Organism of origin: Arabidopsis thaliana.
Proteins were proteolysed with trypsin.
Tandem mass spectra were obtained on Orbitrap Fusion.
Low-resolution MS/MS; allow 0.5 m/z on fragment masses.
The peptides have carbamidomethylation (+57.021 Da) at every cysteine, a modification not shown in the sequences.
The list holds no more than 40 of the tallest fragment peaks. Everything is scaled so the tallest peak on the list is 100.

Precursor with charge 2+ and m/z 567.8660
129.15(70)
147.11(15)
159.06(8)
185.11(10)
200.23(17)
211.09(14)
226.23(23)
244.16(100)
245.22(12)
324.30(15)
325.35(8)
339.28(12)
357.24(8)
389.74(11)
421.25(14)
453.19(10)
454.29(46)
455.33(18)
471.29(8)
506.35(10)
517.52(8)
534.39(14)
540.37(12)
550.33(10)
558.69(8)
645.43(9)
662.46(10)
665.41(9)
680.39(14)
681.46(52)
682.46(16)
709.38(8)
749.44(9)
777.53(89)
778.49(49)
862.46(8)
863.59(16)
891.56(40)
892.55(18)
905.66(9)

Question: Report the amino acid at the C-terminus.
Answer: Lysine (K)

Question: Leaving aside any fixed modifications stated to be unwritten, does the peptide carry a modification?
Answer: No modification to report.

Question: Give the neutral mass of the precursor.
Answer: Using (m/z − 1.00728) × 2, the mass is 1133.717 Da.

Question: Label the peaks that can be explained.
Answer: y1 +K at 147.11; y2 +P at 244.16; y3 +L at 357.24; y4 +P at 454.29; y6 +LL at 680.39; y7 +P at 777.53; y8 +K at 905.66; y10^2+ +GA at 517.52; b2 +TG at 159.06; b7 at 681.46; b9 +PL at 891.56; y1-H2O at 129.15; y2-H2O at 226.23; y3-H2O at 339.28; y6-H2O at 662.46; a6 at 540.37; a9 at 863.59; b8^2+ or y7^2+ at 389.74; b6-H2O or y5-NH3 at 550.33; b7 isotope at 682.46; b9 isotope at 892.55

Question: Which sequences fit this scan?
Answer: TGAKPLLPLPK
Confidence in the match: near certain

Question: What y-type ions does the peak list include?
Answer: y1, y2, y3, y4, y6, y7, y8 and y10.

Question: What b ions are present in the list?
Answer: b2, b7 and b9.

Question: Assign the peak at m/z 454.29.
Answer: The peak at m/z 454.29 is y4: the last 4 residues (PLPK), charge 1+.